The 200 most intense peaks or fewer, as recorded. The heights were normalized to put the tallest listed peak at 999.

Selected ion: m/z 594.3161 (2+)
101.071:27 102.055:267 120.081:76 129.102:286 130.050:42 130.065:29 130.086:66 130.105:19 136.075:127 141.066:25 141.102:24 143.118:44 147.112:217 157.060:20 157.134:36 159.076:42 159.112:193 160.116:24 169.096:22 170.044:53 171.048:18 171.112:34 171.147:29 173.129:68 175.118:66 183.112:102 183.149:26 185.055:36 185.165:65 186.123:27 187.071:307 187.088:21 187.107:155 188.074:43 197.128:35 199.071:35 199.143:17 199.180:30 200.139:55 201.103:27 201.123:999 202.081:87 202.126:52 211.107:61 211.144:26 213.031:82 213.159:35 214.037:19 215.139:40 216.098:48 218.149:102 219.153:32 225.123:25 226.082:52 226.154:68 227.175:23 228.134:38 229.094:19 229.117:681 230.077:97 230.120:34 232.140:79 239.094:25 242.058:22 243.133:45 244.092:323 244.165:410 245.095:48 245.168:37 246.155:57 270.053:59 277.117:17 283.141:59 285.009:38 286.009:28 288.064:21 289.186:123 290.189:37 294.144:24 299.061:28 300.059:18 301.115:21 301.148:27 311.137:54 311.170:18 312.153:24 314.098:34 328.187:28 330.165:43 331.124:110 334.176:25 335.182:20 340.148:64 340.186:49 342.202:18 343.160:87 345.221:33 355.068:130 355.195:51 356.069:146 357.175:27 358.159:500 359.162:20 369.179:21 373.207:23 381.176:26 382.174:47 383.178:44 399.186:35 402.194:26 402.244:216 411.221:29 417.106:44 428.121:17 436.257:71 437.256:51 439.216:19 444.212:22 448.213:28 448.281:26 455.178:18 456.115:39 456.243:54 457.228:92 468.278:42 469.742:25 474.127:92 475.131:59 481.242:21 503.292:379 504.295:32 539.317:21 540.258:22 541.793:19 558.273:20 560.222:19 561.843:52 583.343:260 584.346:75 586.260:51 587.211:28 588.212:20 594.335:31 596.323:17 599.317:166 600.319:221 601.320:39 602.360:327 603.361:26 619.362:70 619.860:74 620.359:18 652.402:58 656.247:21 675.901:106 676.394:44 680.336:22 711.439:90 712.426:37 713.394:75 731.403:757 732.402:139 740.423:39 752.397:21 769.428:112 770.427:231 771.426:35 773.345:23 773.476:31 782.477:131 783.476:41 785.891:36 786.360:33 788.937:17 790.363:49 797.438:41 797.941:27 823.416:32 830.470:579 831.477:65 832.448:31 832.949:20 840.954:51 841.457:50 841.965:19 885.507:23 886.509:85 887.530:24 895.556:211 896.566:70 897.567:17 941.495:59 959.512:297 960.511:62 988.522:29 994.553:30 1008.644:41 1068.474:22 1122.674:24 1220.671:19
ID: DLEVEVTGLGR
Conf.: almost certain
Molecular formula: C50H86N14O19
Theoretical neutral mass: 1186.6194 Da
Explained intensity: 40%
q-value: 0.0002
Measured neutral mass: 1186.618 Da
Residues the ladder does not order: D1-L2
Interpreted peaks: y1 175.118, y2 232.140, y3 345.221, y4 402.244, y5 503.292, y6 602.360, y7 731.403, y8 830.470, y9 959.512, b2 229.117, b3 358.159, b4 457.228, y7-H2O 713.394, y9-H2O 941.495, b2-H2O 211.107, b3-H2O 340.148, b4-H2O 439.216, a2 201.123, a3 330.165, internal TG-H2O 141.066, internal GL-CO 143.118, internal TG 159.076, internal GL 171.112, internal LE-CO 215.139, internal LE-H2O 225.123, internal GLG 228.134, internal LE 243.133, internal VEV 328.187, internal LEV 342.202, imm E 102.055, a2 M+1 202.126, b2 M+1 230.120, b3 M+1 359.162, y5 M+1 504.295, y6 M+1 603.361, y7 M+1 732.402, y8 M+1 831.477, y9 M+1 960.511

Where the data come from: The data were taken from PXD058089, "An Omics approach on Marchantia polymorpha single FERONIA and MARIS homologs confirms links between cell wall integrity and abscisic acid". The sample originates from Marchantia polymorpha. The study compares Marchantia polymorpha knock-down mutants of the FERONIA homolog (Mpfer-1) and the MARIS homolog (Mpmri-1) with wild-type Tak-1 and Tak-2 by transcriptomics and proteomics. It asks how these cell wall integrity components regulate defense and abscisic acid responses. Enzymatic digestion was performed using trypsin. Fragmentation by HCD; spectra measured on Q Exactive Plus.